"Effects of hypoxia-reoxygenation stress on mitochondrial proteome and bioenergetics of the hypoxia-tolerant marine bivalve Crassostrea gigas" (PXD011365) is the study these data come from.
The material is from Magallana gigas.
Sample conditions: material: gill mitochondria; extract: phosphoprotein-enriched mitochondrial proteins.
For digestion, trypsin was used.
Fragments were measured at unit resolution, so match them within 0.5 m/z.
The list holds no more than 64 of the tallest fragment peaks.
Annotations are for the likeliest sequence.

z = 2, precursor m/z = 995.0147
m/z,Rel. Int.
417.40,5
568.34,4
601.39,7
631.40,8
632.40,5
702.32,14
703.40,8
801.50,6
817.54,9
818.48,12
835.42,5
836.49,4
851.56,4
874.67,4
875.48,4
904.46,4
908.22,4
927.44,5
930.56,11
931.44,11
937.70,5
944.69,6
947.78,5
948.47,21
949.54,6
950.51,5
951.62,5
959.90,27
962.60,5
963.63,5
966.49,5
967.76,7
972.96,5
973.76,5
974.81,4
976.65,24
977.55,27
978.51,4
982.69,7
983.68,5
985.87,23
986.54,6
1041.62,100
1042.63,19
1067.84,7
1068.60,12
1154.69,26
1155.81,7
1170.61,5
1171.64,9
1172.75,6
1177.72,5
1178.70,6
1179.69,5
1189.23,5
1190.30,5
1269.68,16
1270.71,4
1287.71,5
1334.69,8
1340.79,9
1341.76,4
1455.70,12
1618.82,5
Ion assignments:
ion	m/z
y(3)	417.40
y(5)	601.39
y(8)	944.69
y(9)	1041.62
y(10)	1154.69
y(11)	1269.68
y(12)	1340.79
y(13)	1455.70
y(14)	1618.82
b(7)	835.42
b(8)	948.47
b(11)	1287.71
y(8)-17	927.44
b(5)-18	631.40
b(6)-18	702.32
b(7)-17	818.48
b(8)-18	930.56
precursor-18^2+	985.87
b(8) M+1	949.54
y(9) M+1	1042.63
y(10) M+1	1155.81
y(12) M+1	1341.76
Rank 1: QIEYDADLPELTAIIER
Conf.: 99%
Mods: none
Chemical formula: C88H141N21O31
Theoretical neutral mass: 1988.0102 Da
Error: +2.3 ppm
Precursor neutral mass: 1988.015 Da
Stretches of unproven order: Q1-E3, E10-L11, A13-I14, I15-R17